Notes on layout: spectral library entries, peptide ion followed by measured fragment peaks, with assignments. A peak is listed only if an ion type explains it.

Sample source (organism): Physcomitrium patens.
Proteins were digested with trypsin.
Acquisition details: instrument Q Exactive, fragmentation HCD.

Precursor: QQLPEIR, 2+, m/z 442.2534
101.071: I = 10 <a1>; 175.119: I = 23 <y1>; 183.149: I = 6 <internal LP-CO>; 211.144: I = 6 <internal LP>; 227.102: I = 10 <internal PE>; 239.114: I = 37 <b2-H2O>; 240.097: I = 44 <b2-NH3>; 257.123: I = 7 <b2>; 257.652: I = 41 <y4++>; 288.203: I = 56 <y2>;
352.197: I = 14 <b3-H2O>; 417.245: I = 13 <y3>; 433.248: I = 67 <precursor-H2O++>; 514.299: I = 100 <y4>; 578.292: I = 9 <b5-H2O>; 627.383: I = 45 <y5>
How sure: confident

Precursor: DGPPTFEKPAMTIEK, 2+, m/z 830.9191
127.087: I = 20 <internal GP-CO>; 129.102: I = 28 <y1-H2O>; 130.086: I = 33 <y1-NH3>; 147.113: I = 39 <y1>; 155.081: I = 25 <internal GP>; 258.144: I = 40 <y2-H2O>; 270.108: I = 27 <b3>; 276.154: I = 47 <y2>; 389.238: I = 18 <y3>; 603.311: I = 15 <y5-H2O>;
735.885: I = 17 <y13-H2O++>; 744.893: I = 100 <y13++>; 773.396: I = 25 <y14++>; 773.898: I = 33 <y14++ 13C>; 789.421: I = 47 <y7>; 821.908: I = 13 <precursor-H2O++>; 917.510: I = 10 <y8>; 1193.618: I = 17 <y10>; 1391.733: I = 41 <y12>
How sure: confident

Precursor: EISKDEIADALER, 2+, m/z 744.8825
175.119: I = 31 <y1>; 198.123: I = 12 <internal SK-H2O>; 215.139: I = 62 <a2>; 216.134: I = 75 <internal SK>; 243.134: I = 19 <b2>; 312.157: I = 11 <b3-H2O>; 331.160: I = 16 <internal SKD>; 488.286: I = 42 <y4>; 555.272: I = 14 <b5-H2O>; 573.284: I = 11 <b5>;
580.299: I = 23 <y10++>; 603.308: I = 17 <y5>; 623.817: I = 63 <y11++>; 674.351: I = 63 <y6>; 680.357: I = 14 <y12++>; 684.323: I = 12 <b6-H2O>; 735.875: I = 88 <precursor-H2O++>; 787.428: I = 30 <y7>; 1001.490: I = 10 <b9>; 1031.497: I = 100 <y9>;
1159.596: I = 12 <y10>; 1246.617: I = 36 <y11>
How sure: confident